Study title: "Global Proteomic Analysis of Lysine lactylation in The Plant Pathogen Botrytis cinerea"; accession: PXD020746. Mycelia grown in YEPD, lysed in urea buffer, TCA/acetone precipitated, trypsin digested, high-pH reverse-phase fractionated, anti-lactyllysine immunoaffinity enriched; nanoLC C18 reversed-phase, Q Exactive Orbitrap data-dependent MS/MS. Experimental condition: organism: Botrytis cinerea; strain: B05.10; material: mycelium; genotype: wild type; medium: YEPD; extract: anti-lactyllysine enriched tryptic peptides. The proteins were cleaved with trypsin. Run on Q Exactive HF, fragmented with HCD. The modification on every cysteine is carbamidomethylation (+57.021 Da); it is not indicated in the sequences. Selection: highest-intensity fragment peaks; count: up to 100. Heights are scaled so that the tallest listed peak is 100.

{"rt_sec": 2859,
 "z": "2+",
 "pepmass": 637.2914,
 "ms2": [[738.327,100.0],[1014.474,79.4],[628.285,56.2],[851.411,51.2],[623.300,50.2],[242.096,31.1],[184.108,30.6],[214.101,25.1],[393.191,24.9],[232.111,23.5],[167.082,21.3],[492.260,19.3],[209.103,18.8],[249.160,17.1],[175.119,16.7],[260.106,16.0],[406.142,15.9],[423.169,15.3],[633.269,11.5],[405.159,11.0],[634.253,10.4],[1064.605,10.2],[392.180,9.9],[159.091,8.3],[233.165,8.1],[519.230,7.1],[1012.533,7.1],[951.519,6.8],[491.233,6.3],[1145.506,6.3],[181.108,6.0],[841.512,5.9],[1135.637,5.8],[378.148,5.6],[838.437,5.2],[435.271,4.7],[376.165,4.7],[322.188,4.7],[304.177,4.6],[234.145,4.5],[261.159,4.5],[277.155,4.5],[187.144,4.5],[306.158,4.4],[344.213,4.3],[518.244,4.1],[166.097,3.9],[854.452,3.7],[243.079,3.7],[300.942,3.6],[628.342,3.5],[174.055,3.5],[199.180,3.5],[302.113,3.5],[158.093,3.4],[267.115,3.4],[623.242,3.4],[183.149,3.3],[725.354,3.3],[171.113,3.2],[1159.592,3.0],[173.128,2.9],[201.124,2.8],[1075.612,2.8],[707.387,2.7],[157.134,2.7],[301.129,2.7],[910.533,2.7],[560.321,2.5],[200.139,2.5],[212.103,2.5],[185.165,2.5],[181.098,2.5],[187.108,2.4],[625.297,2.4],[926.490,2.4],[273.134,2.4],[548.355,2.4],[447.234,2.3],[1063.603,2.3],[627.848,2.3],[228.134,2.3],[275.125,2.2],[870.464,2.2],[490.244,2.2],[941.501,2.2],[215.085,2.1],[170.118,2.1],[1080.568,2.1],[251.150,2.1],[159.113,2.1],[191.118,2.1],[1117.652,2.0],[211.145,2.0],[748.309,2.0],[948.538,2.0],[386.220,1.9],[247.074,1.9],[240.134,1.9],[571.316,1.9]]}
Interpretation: QMYIDMVSMR
Estimated confidence: very strong, 99%
Not ruled out: none
Modifications: none; Elemental formula: C53H88N14O16S3; Precursor neutral mass: 1272.568 Da; Order not fixed by the main ion series: none
Labelled peaks:
738.327 y6
1014.474 y8
628.285 prec-H2O^2
851.411 y7
623.300 y5
242.096 b2-H2O
393.191 y3
232.111 a2
492.260 y4
249.160 internal-YI-CO
175.119 y1
260.106 b2
406.142 b3-NH3
423.169 b3
633.269 b5-H2O
405.159 b3-H2O
634.253 b5-NH3
392.180 internal-YID
519.230 b4-NH3
1145.506 y9
376.165 y3-NH3
277.155 internal-YI
306.158 y2
518.244 b4-H2O
243.079 b2-NH3
158.093 y1-NH3
187.108 internal-VS
159.113 internal-VS-CO
247.074 internal-DM